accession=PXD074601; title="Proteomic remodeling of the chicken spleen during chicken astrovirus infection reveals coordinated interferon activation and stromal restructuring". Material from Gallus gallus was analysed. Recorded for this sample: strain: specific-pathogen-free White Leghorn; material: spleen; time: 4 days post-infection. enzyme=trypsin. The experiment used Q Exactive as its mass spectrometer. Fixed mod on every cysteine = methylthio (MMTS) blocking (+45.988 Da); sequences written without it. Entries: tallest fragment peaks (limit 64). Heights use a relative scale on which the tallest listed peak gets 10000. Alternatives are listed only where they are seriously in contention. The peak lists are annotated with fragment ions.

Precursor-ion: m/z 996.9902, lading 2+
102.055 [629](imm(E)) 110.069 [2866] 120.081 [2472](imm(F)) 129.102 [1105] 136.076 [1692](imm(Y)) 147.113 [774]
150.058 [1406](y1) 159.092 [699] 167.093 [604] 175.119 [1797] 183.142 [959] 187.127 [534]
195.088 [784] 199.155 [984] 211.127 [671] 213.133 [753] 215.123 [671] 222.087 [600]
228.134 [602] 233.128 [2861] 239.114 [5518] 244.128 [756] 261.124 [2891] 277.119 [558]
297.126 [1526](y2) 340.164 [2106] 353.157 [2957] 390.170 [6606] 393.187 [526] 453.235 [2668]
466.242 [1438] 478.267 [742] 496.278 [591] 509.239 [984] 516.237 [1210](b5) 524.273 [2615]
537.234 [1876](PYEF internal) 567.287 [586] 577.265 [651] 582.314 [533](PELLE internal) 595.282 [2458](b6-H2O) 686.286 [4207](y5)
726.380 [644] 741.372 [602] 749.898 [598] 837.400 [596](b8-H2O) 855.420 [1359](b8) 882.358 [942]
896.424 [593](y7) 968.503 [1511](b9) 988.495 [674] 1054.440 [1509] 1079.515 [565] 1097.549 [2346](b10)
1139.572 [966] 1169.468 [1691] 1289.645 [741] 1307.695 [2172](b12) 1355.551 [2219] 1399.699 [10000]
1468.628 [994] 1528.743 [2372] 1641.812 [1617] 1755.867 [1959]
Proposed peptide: TNGKDPELLEPIPYEFM (high, 90%)
Calculated monoisotopic mass: 1991.9550 Da
Share of listed intensity explained: 26%
Bonds covered: 7 of 16
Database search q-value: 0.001
Species: Gallus gallus
Measured neutral mass: 1991.966 Da